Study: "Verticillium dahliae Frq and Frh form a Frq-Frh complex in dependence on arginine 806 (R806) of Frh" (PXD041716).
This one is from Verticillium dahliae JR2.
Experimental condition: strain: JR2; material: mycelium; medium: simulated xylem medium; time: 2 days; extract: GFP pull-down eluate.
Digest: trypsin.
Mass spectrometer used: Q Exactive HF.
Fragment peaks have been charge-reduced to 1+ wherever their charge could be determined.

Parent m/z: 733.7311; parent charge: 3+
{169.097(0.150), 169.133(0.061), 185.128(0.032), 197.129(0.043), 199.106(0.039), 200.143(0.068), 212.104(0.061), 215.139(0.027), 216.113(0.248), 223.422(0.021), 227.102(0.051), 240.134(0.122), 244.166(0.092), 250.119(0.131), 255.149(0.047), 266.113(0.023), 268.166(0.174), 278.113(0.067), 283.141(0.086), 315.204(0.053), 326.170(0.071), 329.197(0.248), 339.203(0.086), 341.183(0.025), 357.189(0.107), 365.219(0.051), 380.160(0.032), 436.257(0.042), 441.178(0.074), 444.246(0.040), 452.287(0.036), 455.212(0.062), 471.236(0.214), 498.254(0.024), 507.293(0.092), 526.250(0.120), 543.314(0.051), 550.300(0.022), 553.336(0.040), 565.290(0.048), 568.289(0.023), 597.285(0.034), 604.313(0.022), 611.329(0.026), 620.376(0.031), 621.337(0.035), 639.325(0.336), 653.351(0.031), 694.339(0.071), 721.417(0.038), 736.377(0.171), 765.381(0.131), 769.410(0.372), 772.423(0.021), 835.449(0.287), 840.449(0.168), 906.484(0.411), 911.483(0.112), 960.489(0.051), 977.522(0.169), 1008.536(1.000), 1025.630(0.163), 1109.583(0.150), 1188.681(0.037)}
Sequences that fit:
1. (+57.02)-WLNPAPVAALTPAAPEVEAPK	moderate, 75%
Assigned peaks:
- 169.097: int PA
- 169.133: int PV-28
- 185.128: int AL
- 197.129: int PV
- 199.106: int TP
- 212.104: int NP
- 215.139: int LT
- 216.113: a(1)
- 227.102: int PE
- 240.134: int PAA
- 244.166: y(2)
- 268.166: int APV
- 283.141: int NPA
- 315.204: y(3)
- 326.170: int PEV
- 329.197: a(2)
- 339.203: int APVA
- 341.183: int TPAA
- 357.189: b(2)
- 365.219: int PAPV
- 436.257: int PAPVA
- 444.246: y(4)
- 452.287: int PVAAL
- 455.212: int PEVE
- 471.236: b(3)
- 507.293: int PAPVAA
- 526.250: int PEVEA
- 543.314: y(5)
- 553.336: int PVAALT
- 568.289: b(4)
- 611.329: a(5)
- 639.325: b(5)
- 736.377: b(6)
- 769.410: y(7)
- 772.423: y(16)-17^2+
- 835.449: b(7)
- 840.449: y(8)
- 906.484: b(8)
- 911.483: y(9)
- 960.489: b(9)-17
- 977.522: b(9)
- 1008.536: y(10)
- 1109.583: y(11)